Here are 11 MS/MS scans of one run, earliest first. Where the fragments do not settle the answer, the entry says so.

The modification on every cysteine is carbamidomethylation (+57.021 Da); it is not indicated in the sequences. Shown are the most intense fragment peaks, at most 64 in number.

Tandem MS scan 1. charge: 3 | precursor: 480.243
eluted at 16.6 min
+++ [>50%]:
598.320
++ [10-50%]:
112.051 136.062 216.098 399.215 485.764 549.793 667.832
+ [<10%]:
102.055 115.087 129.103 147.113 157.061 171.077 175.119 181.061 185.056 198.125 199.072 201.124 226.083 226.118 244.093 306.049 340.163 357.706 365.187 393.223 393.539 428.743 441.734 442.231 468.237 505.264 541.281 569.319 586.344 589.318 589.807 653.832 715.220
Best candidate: NEPQNAAGAPGRTR [very high]
Explained peaks: immonium E at 102.055 | y1 at 175.119 | internal PQ-CO at 198.125 | a2 at 216.098 | b2-H2O at 226.083 | internal PQ at 226.118 | b2 at 244.093 | internal PQN at 340.163 | y7 2+ at 357.706 | y8 2+ at 393.223 | y12 3+ at 399.215 | y9 2+ at 428.743 | y13 3+ at 442.231 | y10 2+ at 485.764 | y11-NH3 2+ at 541.281 | y11 2+ at 549.793 | y5-NH3 at 569.319 | y5 at 586.344 | y12-H2O 2+ at 589.318 | y12-NH3 2+ at 589.807 | y12 2+ at 598.320 | y13-H2O 2+ at 653.832

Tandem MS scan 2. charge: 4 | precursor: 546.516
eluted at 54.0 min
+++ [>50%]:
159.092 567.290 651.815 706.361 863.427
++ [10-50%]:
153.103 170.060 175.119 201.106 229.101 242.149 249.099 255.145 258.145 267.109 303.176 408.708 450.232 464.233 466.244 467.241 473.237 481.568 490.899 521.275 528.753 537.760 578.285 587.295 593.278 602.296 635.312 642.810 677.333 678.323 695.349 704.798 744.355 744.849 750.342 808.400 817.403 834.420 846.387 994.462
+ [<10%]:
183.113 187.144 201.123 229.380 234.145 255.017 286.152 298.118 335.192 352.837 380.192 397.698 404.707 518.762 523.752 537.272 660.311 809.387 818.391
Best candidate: EHLGSRQHEVEWQTYQR [very high]
Explained peaks: immonium W at 159.092 | y1 at 175.119 | b2-H2O at 249.099 | internal LGS at 258.145 | b2 at 267.109 | y2-NH3 at 286.152 | y2 at 303.176 | b3 at 380.192 | b7 2+ at 404.707 | b8-H2O 2+ at 464.233 | y3 at 466.244 | b8 2+ at 473.237 | b9-H2O 2+ at 528.753 | b9 2+ at 537.760 | y4 at 567.290 | b10-H2O 2+ at 578.285 | b10 2+ at 587.295 | b11-H2O 2+ at 642.810 | b11 2+ at 651.815 | y5-H2O at 677.333 | y5-NH3 at 678.323 | y5 at 695.349 | b12 2+ at 744.849 | b7 at 808.400 | y6-H2O at 863.427

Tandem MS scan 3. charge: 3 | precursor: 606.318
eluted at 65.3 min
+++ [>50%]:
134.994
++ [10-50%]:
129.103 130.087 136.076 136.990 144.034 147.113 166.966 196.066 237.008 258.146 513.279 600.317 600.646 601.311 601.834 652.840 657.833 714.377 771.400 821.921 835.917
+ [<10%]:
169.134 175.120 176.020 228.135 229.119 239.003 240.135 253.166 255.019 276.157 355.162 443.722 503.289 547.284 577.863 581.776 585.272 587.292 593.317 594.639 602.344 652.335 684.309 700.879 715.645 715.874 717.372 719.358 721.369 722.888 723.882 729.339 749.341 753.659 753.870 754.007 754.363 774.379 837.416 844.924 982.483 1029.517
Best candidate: LRQDCGRLVSELNEK [very high]
Explained peaks: y1-H2O at 129.103 | y1-NH3 at 130.087 | y1 at 147.113 | internal LN at 228.135 | b2-NH3 at 253.166 | y2-H2O at 258.146 | y2 at 276.157 | b7 2+ at 443.722 | y4 at 503.289 | b4 at 513.279 | b10 2+ at 593.317 | precursor-H2O 3+ at 600.317 | precursor-NH3 3+ at 600.646 | y11 2+ at 652.840 | b11 2+ at 657.833 | b12 2+ at 714.377 | y6 at 719.358 | b13 2+ at 771.400 | y13 2+ at 774.379 | b14 2+ at 835.917 | b8-NH3 at 982.483

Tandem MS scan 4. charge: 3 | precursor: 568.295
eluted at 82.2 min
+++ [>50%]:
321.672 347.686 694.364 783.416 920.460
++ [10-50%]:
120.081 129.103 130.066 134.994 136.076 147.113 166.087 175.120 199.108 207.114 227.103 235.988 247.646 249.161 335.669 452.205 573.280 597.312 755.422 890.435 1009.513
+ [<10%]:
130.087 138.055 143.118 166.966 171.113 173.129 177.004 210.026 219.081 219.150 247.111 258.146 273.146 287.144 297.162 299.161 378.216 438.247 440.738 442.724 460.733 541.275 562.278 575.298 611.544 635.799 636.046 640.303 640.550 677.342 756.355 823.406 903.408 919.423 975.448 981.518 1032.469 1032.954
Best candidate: ESVEKLPLQCKDEK [low]
Explained peaks: y1-H2O at 129.103 | y2-NH3 2+ at 130.066 | y1-NH3 at 130.087 | y1 at 147.113 | y2-H2O at 258.146 | b5 2+ at 287.144 | y7 2+ at 460.733 | b5 at 573.280 | y11 2+ at 694.364 | a7 at 755.422 | b7 at 783.416 | y7-NH3 at 903.408 | y7 at 920.460

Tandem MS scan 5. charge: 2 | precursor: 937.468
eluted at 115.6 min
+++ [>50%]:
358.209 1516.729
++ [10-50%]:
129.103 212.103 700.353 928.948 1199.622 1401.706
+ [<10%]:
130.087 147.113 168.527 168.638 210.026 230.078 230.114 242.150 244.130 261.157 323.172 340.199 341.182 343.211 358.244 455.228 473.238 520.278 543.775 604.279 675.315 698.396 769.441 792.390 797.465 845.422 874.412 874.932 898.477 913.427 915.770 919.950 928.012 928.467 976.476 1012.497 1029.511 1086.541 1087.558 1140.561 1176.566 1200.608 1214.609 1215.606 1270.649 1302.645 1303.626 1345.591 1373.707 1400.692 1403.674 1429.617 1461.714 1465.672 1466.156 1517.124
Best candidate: SVRQNLAEMGLAMDPNK [very high]
Explained peaks: y1-H2O at 129.103 | y1-NH3 at 130.087 | y1 at 147.113 | internal PN at 212.103 | internal GLA at 242.150 | y2-NH3 at 244.130 | y2 at 261.157 | y3-H2O at 340.199 | y3-NH3 at 341.182 | b3 at 343.211 | y3 at 358.209 | y4-H2O at 455.228 | y4 at 473.238 | b10 2+ at 543.775 | y5 at 604.279 | y6 at 675.315 | b6 at 698.396 | b7 at 769.441 | y8 at 845.422 | b8 at 898.477 | precursor-H2O 2+ at 928.467 | precursor-NH3 2+ at 928.948 | b9-NH3 at 1012.497 | b9 at 1029.511 | b10 at 1086.541 | b11 at 1199.622 | b12 at 1270.649 | a13 at 1373.707 | b13 at 1401.706 | y13 at 1403.674 | b14 at 1516.729

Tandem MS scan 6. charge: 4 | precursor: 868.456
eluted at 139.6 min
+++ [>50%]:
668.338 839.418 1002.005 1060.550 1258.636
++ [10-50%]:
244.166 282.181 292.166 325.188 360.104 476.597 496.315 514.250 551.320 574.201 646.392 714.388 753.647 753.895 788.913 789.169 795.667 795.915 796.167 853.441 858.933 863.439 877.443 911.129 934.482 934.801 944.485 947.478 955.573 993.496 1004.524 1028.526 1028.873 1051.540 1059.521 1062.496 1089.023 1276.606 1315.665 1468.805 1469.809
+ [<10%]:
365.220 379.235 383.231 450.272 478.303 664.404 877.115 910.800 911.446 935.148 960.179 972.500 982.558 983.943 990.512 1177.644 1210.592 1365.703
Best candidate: YKPAPLATLPSTLDPAEYDVSPETRRAQVER [high]
Explained peaks: internal APL at 282.181 | b2 at 292.166 | internal PAPL at 379.235 | internal PLAT at 383.231 | internal PAPLA at 450.272 | y12 3+ at 476.597 | internal PLATL at 496.315 | internal PSTLD at 514.250 | internal PAPLAT at 551.320 | y17 3+ at 668.338 | y12 2+ at 714.388 | y29 4+ at 795.667 | y29 4+ isotope at 795.915 | y29 4+ 2nd isotope at 796.167 | y22 3+ at 839.418 | y14 2+ at 853.441 | y23 3+ at 877.115 | y23 3+ isotope at 877.443 | y24 3+ at 910.800 | y24 3+ isotope at 911.129 | y25 3+ at 934.482 | y16-H2O 2+ at 944.485 | b9 at 955.573 | y17-NH3 2+ at 993.496 | y17 2+ at 1002.005 | y27 3+ at 1004.524 | y18 2+ at 1059.521 | y29 3+ at 1060.550 | y22 2+ at 1258.636 | y24 2+ at 1365.703 | b14 at 1468.805 | b14 isotope at 1469.809

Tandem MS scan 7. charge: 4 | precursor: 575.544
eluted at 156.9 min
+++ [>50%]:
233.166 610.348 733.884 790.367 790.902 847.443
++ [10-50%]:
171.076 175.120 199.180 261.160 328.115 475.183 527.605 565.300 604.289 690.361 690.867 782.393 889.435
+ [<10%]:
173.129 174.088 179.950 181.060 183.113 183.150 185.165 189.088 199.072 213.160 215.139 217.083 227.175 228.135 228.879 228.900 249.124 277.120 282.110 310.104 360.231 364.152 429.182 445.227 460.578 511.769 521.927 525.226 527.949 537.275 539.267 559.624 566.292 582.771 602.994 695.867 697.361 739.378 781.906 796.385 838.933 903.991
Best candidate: ESEFLLNSCPERLLGHLER [high]
Explained peaks: y1 at 175.120 | a2 at 189.088 | b2-H2O at 199.072 | internal LL-CO at 199.180 | b2 at 217.083 | internal LL at 227.175 | internal LN at 228.135 | internal FL-CO at 233.166 | internal EF-CO at 249.124 | internal FL at 261.160 | internal EF at 277.120 | b3-H2O at 328.115 | internal SEF at 364.152 | y11 3+ at 460.578 | b4-H2O at 475.183 | y13 3+ at 527.605 | y4-NH3 at 537.275 | y14 3+ at 565.300 | y15 3+ at 602.994 | y10 2+ at 610.348 | y11 2+ at 690.361 | y11 2+ isotope at 690.867 | y12 2+ at 733.884 | y13-H2O 2+ at 781.906 | y13-NH3 2+ at 782.393 | y13 2+ at 790.902 | y14-NH3 2+ at 838.933 | y14 2+ at 847.443 | y15 2+ at 903.991

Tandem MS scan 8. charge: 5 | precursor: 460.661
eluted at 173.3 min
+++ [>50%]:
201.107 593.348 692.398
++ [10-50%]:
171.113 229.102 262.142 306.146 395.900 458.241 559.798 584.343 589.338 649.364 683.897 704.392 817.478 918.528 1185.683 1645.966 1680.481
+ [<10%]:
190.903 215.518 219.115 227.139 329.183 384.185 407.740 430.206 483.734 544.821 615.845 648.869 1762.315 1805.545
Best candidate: GISAFLVPMPTPGLTLGKKEDK [high]
Explained peaks: b2 at 171.113 | internal PM-CO at 201.107 | internal AF at 219.115 | internal PM at 229.102 | y2 at 262.142 | internal SAF at 306.146 | b4 at 329.183 | y11 3+ at 395.900 | b5-H2O at 458.241 | y10 2+ at 544.821 | y11-H2O 2+ at 584.343 | b6 at 589.338 | y11 2+ at 593.348 | y13 2+ at 692.398 | y6 at 704.392 | y7 at 817.478 | y8 at 918.528 | y11 at 1185.683

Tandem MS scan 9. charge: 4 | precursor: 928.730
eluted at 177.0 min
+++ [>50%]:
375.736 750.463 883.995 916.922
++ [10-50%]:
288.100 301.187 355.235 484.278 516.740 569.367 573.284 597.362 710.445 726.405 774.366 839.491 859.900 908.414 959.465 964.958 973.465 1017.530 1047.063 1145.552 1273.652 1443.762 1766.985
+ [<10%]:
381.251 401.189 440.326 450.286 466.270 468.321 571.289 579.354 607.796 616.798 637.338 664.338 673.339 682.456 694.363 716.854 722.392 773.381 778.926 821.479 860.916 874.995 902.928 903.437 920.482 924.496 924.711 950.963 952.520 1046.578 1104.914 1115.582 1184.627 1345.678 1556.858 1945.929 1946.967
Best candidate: (ac)-MNLSAAHHQISLSDGNNIPLIGLGTYSDPRPVPGK [very high]
Explained peaks: b2 at 288.100 | y3 at 301.187 | y7 2+ at 375.736 | internal PLIG at 381.251 | b3 at 401.189 | internal PRPV at 450.286 | b9 2+ at 516.740 | b10 2+ at 573.284 | b11-H2O 2+ at 607.796 | b11 2+ at 616.798 | y12 2+ at 637.338 | b12-H2O 2+ at 664.338 | b12 2+ at 673.339 | b13 2+ at 716.854 | y14 2+ at 722.392 | y7 at 750.463 | b14 2+ at 774.366 | y15 2+ at 778.926 | b16 2+ at 859.900 | y17-H2O 2+ at 874.995 | y17 2+ at 883.995 | b17-NH3 2+ at 908.414 | b17 2+ at 916.922 | y9 at 952.520 | b18-NH3 2+ at 964.958 | b18 2+ at 973.465 | y10 at 1115.582 | b10 at 1145.552 | y12 at 1273.652 | b12 at 1345.678 | y14 at 1443.762 | y15 at 1556.858 | y17 at 1766.985 | b18 at 1945.929

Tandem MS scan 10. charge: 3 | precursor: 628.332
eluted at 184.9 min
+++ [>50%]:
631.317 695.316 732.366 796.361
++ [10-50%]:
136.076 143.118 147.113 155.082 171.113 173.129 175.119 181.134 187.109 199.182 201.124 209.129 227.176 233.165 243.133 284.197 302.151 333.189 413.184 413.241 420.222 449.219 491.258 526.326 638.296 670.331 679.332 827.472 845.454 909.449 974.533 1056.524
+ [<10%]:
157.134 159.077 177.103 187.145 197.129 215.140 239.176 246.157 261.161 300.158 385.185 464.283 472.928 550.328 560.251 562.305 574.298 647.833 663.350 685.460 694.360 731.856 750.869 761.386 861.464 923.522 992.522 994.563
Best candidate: VAIIEPGFFLTGM(ox)ASSAR [very high]
Explained peaks: a2 at 143.118 | internal PG at 155.082 | internal TG at 159.077 | b2 at 171.113 | y1 at 175.119 | internal LT-CO at 187.145 | internal LT-H2O at 197.129 | internal II-CO at 199.182 | internal LT at 215.140 | internal II at 227.176 | internal FL-CO at 233.165 | internal IE at 243.133 | y2 at 246.157 | internal FL at 261.161 | b3 at 284.197 | internal PGF at 302.151 | y3 at 333.189 | y4 at 420.222 | internal PGFF at 449.219 | y5 at 491.258 | b5 at 526.326 | internal PGFFL at 562.305 | y6-CH4SO at 574.298 | y7-CH4SO at 631.317 | y6 at 638.296 | internal PGFFLT at 663.350 | y13-H2O 2+ at 670.331 | y13 2+ at 679.332 | y7 at 695.316 | y8-CH4SO at 732.366 | y8 at 796.361 | b8 at 827.472 | y9-CH4SO at 845.454 | y9 at 909.449 | b9 at 974.533 | y10-CH4SO at 992.522 | y10 at 1056.524

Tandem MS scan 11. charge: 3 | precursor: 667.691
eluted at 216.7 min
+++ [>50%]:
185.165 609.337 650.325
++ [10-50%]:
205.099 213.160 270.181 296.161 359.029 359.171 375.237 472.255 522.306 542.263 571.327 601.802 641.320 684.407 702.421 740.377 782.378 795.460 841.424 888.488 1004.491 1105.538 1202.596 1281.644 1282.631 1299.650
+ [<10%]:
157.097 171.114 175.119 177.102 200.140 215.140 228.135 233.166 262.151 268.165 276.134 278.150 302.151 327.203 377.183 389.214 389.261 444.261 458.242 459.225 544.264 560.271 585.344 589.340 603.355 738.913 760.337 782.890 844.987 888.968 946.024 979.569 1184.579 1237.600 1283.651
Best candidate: LVGFATIPPTYTMSFLSR [very high]
Explained peaks: internal VG at 157.097 | y1 at 175.119 | internal GF-CO at 177.102 | a2 at 185.165 | internal GF at 205.099 | b2 at 213.160 | internal TI at 215.140 | y2 at 262.151 | b3 at 270.181 | internal GFA at 276.134 | internal PPT-H2O at 278.150 | internal PPT at 296.161 | y3 at 375.237 | internal GFAT at 377.183 | internal PPTY at 459.225 | y4 at 522.306 | y9-H2O 2+ at 544.264 | internal PPTYT at 560.271 | b6-H2O at 571.327 | b6 at 589.340 | y10 2+ at 601.802 | y5 at 609.337 | y11-H2O 2+ at 641.320 | y11 2+ at 650.325 | b7-H2O at 684.407 | b7 at 702.421 | y6 at 740.377 | y7 at 841.424 | b10-H2O at 979.569 | y8 at 1004.491 | y9 at 1105.538 | y10-H2O at 1184.579 | y10 at 1202.596 | y11-H2O at 1281.644 | y11-NH3 at 1282.631 | y11 at 1299.650

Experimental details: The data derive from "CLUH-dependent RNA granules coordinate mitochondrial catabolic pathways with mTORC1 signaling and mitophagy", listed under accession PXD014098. The origin of the sample is Mus musculus. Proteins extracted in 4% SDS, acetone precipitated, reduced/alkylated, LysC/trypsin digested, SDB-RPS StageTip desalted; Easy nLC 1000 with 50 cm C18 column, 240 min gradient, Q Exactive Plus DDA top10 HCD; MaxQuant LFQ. Experimental condition: material: primary hepatocytes; genotype: liver-specific Cluh knockout. Enzyme: trypsin. Fragmentation method: HCD.